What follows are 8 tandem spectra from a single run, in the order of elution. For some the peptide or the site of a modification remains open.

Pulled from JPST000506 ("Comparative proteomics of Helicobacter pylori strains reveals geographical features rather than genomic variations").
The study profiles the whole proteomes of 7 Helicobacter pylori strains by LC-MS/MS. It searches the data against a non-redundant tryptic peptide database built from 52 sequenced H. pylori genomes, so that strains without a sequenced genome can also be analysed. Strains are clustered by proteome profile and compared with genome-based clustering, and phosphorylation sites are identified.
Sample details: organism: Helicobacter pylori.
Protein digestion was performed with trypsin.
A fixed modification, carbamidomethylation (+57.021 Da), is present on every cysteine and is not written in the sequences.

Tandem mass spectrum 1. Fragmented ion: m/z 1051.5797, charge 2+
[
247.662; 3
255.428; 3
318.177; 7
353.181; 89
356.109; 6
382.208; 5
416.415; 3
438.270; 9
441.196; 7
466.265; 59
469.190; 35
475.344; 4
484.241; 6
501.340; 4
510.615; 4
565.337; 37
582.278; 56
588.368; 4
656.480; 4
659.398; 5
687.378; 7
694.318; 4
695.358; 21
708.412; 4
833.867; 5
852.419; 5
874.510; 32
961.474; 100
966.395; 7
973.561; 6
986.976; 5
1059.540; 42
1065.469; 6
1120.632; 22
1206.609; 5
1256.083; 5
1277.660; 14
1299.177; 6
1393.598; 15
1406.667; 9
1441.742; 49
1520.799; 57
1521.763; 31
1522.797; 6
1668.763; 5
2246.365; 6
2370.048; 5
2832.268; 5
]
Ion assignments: 501.340 -> y4; 588.368 -> y5 +S; 659.398 -> y6 +A; 874.510 -> y8 +TN; 973.561 -> y9 +V; 1120.632 -> y10 +F; 1520.799 -> y14; 353.181 -> b3-NH3; 466.265 -> b4-NH3; 565.337 -> b5-NH3; 852.419 -> b8-NH3
Matches: {"QIQLVGDDLFVTNASLLQK": "45%", "QIQLVGDDLFVTNASILQK": "45%"}
The sequence fits with Ile and with Leu.

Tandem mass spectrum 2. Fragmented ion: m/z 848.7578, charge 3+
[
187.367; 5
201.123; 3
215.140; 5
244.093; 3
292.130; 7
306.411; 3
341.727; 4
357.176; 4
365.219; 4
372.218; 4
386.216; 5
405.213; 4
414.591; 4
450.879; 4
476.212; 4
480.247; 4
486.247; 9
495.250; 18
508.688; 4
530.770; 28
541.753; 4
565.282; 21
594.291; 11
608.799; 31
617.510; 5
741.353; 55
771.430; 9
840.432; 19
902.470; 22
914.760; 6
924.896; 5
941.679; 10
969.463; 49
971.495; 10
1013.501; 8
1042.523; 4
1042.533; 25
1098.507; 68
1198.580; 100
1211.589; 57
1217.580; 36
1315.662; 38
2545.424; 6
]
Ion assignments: 365.219 -> y3 +FAK; 480.247 -> y4 +D; 594.291 -> y5 +N; 741.353 -> y6 +F; 840.432 -> y7 +V; 969.463 -> y8 +E; 1098.507 -> y9 +E; 1211.589 -> y10 +I; 771.430 -> b7; 386.216 -> b7 2+; 902.470 -> b8 +M; 495.250 -> b9 2+ +S; 530.770 -> b10 2+ +A; 201.123 -> y2-NH3; 971.495 -> b9-H2O; 486.247 -> b9-H2O 2+; 1042.523 -> b10-H2O; 565.282 -> b11-H2O 2+; 1217.580 -> b12-NH3; 608.799 -> b12-H2O 2+; 1315.662 -> b13-H2O; 476.212 -> internal VFND
Matches: {"AQLHHAIMSASSVIEEVFNDFAK": "99%"}
Molecular formula: C113H174N30O35S
Share of listed intensity explained: 70%
Backbone bonds with an ion: 12 of 22
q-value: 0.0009
Order not shown by the fragments: A1-I7, S11-V13, F21-K23

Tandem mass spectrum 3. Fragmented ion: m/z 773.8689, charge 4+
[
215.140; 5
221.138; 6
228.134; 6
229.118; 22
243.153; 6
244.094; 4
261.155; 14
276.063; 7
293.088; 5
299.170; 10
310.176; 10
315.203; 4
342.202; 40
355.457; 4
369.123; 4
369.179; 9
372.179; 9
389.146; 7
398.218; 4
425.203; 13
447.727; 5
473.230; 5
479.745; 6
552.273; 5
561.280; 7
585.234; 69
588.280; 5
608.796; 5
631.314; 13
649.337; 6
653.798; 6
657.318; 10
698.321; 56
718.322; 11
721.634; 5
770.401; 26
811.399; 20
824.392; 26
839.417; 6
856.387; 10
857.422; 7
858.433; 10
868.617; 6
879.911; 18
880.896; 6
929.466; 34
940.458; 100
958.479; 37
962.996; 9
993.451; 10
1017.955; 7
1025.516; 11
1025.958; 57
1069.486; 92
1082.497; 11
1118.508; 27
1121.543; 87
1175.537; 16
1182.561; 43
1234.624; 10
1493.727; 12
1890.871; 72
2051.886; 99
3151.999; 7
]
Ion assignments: 261.155 -> y2 +NK; 398.218 -> y3 +H; 856.387 -> y7; 993.451 -> y8 +H; 653.798 -> y11 2+ +NQA; 718.322 -> y12 2+ +E; 824.392 -> y14 2+ +VL; 1890.871 -> y16 +DQ; 1025.958 -> y17 2+ +C; 1082.497 -> y18 2+ +L; 229.118 -> b2 +LD; 342.202 -> b3 +L; 631.314 -> b6 +MSA; 858.433 -> b8 +LN; 929.466 -> b9 +A; 879.911 -> y15-NH3 2+; 299.170 -> internal ALN; 389.146 -> internal LCD
Matches: {"LDLMSALNALCDQVLENQAHDQQSHNK": "99%"}
Molecular formula: C127H206N40O46S2
Share of listed intensity explained: 29%
Backbone bonds with an ion: 14 of 26
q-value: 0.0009
Order not shown by the fragments: L1-D2, M4-A6, L7-N8, D12-Q13, V14-L15, N17-A19, D21-S24, N26-K27

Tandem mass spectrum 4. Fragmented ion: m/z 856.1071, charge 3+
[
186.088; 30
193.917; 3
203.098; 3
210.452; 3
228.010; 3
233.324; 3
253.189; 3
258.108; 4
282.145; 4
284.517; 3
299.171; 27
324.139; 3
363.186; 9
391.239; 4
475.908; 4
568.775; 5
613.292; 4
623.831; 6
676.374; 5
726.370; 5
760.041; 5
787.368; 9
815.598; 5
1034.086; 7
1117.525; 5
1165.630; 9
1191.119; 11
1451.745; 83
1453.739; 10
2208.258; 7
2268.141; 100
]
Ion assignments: 391.239 -> y3 +MLK; 676.374 -> y6 +VAD; 1451.745 -> y13; 726.370 -> y13 2+; 2268.141 -> y21; 1191.119 -> y22 2+ +L; 186.088 -> b2 +NA; 299.171 -> b3 +L; 282.145 -> b3-NH3
Matches: {"NALSDGANMLKPGELEHLVADMLK": "60%"}

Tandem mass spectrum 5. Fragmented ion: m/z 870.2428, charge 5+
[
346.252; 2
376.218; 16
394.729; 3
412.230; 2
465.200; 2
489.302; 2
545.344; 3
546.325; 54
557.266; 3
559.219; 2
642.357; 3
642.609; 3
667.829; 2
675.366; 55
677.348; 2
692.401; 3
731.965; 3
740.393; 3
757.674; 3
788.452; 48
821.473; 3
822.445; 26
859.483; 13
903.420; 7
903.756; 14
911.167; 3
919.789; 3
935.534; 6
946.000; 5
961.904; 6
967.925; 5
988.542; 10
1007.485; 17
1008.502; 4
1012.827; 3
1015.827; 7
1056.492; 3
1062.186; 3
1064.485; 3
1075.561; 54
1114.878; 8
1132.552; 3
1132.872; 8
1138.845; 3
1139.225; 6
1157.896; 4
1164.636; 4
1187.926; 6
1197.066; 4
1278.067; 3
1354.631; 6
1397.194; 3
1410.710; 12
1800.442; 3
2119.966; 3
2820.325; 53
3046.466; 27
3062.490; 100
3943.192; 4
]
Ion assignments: 376.218 -> y3 +TQK; 489.302 -> y4 +L; 546.325 -> y5 +G; 675.366 -> y6 +E; 788.452 -> y7 +L; 394.729 -> y7 2+; 859.483 -> y8 +A; 988.542 -> y9 +E; 1075.561 -> y10 +S; 1012.827 -> y27 3+; 545.344 -> b5; 822.445 -> b7 +NY; 935.534 -> b8 +I; 1164.636 -> b10 +TQ; 946.000 -> b16 2+; 1197.066 -> b20 2+; 2820.325 -> b24; 3062.490 -> b26 +KN; 642.357 -> b6-NH3
Matches: {"KVGIFNYITQFVNTHQEEEDENALKNPLSEALEGLTQK": "90%"}
Molecular formula: C192H300N50O65
Share of listed intensity explained: 69%
Backbone bonds with an ion: 17 of 37
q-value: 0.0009
Order not shown by the fragments: K1-F5, N6-Y7, T9-Q10, V12-Q16, E17-D20, E21-L24, K25-N26, P27-L28, T36-K38

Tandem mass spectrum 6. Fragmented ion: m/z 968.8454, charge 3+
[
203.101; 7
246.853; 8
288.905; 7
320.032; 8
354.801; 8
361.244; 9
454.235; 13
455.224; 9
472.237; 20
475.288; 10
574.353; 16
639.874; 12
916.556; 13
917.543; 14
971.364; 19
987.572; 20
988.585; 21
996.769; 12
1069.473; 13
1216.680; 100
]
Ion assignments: 361.244 -> y3 +TLK; 475.288 -> y4 +N; 574.353 -> y5 +V; 916.556 -> y8 +QTI; 987.572 -> y9 +A; 1216.680 -> y11 +TQ; 203.101 -> b2 +TT; 472.237 -> b5-H2O
Matches: {"TTTSVIDTTNDAQNLLTQAQTIVNTLK": "90%"}
Molecular formula: C122H210N34O47
Share of listed intensity explained: 58%
Backbone bonds with an ion: 7 of 26
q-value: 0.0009
Order not shown by the fragments: T3-L16, T17-Q18, Q20-I22, T25-K27

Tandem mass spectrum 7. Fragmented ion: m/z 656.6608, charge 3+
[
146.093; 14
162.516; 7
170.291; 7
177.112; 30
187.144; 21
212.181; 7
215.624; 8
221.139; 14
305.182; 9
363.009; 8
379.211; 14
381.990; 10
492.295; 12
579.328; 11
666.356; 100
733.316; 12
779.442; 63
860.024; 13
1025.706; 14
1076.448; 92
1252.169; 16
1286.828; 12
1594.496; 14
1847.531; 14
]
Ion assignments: 379.211 -> y3 +FGR; 492.295 -> y4 +I; 579.328 -> y5 +S; 666.356 -> y6 +S; 779.442 -> y7 +L; 733.316 -> b7; 1076.448 -> b10 +LDD
Matches: {"SRSASEDLDDILSSIFGR": "90%"}
Molecular formula: C82H134N24O32
Share of listed intensity explained: 58%
Backbone bonds with an ion: 7 of 17
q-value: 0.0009
Order not shown by the fragments: S1-D7, L8-D10, F16-R18

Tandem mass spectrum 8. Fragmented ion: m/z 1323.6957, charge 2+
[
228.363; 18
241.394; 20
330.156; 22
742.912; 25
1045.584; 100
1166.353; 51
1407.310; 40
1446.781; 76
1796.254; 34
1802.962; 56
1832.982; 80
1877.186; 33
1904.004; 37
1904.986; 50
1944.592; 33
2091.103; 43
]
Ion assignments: 1045.584 -> y9; 1446.781 -> y13; 1832.982 -> y17; 1904.004 -> y18 +A
Matches: {"EAGLSVSVATDGLSSNISLSLLDELR": "60%"}